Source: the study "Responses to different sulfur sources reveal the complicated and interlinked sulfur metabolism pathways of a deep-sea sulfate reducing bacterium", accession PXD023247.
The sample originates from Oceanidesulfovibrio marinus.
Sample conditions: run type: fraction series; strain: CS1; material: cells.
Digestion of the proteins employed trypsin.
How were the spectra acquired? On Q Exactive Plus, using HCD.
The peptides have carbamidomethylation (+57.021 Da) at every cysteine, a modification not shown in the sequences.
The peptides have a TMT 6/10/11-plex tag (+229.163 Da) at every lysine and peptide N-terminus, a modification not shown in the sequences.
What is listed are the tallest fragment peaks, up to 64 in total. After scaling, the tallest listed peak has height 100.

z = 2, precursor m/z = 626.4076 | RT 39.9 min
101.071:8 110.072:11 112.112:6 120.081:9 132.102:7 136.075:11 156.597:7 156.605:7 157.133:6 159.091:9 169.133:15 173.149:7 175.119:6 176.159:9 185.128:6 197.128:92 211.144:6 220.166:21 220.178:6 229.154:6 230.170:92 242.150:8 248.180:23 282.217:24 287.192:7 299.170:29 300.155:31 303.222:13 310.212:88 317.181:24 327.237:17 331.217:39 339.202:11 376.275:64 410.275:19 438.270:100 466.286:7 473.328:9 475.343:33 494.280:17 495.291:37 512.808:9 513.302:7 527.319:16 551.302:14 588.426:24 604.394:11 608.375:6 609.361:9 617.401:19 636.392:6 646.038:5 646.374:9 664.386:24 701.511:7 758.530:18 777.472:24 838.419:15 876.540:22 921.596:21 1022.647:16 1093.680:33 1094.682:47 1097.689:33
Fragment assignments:
ion	m/z
y(1) +K	376.275
y(2) +V	475.343
y(3) +L	588.426
y(4) +L	701.511
y(5) +G	758.530
y(6) +Y	921.596
b(1) +T	331.217
b(2) +Y	494.280
b(3) +G	551.302
b(4) +L	664.386
b(5) +L	777.472
b(6) +V	876.540
b(4)-H2O	646.374
a(1)	303.222
a(2)	466.286
a(4)	636.392
p-H2O++	617.401
imm(Y)	136.075
tag ion	230.170
Proposed sequence: TYGLLVK
Certainty: confident, 99%
PTMs: only the fixed ones
Monoisotopic mass: 1250.8004 Da
Explained intensity: 35%
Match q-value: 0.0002
Measured neutral mass: 1250.801 Da